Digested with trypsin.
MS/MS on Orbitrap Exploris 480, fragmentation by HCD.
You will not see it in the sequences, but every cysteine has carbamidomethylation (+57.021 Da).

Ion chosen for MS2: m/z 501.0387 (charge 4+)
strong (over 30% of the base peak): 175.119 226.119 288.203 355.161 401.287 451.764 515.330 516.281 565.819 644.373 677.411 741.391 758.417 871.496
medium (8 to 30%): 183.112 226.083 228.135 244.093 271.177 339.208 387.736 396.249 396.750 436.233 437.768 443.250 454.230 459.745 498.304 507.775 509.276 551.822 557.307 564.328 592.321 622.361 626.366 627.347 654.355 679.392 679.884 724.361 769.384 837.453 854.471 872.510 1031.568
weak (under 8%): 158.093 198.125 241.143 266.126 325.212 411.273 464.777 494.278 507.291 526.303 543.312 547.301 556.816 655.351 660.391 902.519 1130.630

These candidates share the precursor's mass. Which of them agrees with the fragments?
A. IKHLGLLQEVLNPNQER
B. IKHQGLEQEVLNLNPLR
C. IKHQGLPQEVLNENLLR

C, i.e. IKHQGLPQEVLNENLLR. Match counts for b and y ions: 1 for A, 5 for B and 18 for C.

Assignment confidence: confident, 99%
Peak annotations: y1 +R (175.119); y2 +L (288.203); y3 +L (401.287); y4 +N (515.330); y5 +E (644.373); y6 +N (758.417); y7 +L (871.496); b5 (564.328); b6 +L (677.411); b6++ (339.208); b7++ +P (387.736); b8 +Q (902.519); b8++ (451.764); b9 +E (1031.568); b9++ (516.281); b10 +V (1130.630); b10++ (565.819); b11++ +L (622.361); y1-NH3 (158.093); y2-NH3 (271.177); y4-NH3 (498.304); y5-H2O (626.366); y5-NH3 (627.347); y6-NH3 (741.391); y7-NH3 (854.471); y11-NH3++ (654.355); b5-NH3 (547.301); b8-NH3++ (443.250); b9-NH3++ (507.775); b10-H2O++ (556.816); b10-NH3++ (557.307); PQ-CO internal (198.125); NE-H2O internal (226.083); PQ internal (226.119); LN internal (228.135); NE internal (244.093); HQ internal (266.126); PQE internal (355.161); HQGL internal (436.233); PQEV internal (454.230)